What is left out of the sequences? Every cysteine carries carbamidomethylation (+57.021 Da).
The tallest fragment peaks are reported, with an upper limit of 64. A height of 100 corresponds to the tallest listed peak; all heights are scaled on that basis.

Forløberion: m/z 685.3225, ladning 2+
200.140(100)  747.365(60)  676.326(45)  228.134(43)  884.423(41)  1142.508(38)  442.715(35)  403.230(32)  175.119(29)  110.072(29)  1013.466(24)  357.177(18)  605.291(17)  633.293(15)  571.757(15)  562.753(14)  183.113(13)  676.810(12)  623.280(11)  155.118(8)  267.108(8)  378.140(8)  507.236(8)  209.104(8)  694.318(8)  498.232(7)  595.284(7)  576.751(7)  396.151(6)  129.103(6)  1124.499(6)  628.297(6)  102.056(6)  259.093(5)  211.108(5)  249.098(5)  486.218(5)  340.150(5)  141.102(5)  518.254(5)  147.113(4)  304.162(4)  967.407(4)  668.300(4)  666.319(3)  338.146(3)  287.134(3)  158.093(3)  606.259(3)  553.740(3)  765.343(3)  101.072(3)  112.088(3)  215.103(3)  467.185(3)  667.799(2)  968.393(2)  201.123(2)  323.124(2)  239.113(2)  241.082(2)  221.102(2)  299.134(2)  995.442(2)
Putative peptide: NIEEHAASDVER
ID confidence: 0.99
Elemental formula: C55H88N18O23 | Order taken from the database: none
Peak assignments:
E immonium	102.056
H immonium	110.072
R-NH3 immonium	112.088
y1-NH3	158.093
y1	175.119
a2	200.140
internal HA	209.104
b2-NH3	211.108
internal DV	215.103
b2	228.134
internal EH-CO	239.113
internal EE-H2O	241.082
internal EH-H2O	249.098
internal EE	259.093
internal EH	267.108
y2-NH3	287.134
y2	304.162
internal EHA	338.146
b3-NH3	340.150
b3	357.177
internal EEH-H2O	378.140
internal EEH	396.151
y3	403.230
y8++	442.715
internal EEHA	467.185
b4	486.218
y9-H2O++	498.232
y9++	507.236
y4	518.254
y10-H2O++	562.753
y10++	571.757
a5	595.284
y5	605.291
b5	623.280
y11++	628.297
a6	666.319
y6	676.326
precursor-NH3++	676.810
b6	694.318
y7	747.365
y8	884.423
b9	967.407
y9	1013.466
y10-H2O	1124.499
y10	1142.508

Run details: The study's record names Caenorhabditis elegans and Homo sapiens. The proteins had been digested by trypsin. MS/MS on Q Exactive HF, fragmentation by HCD.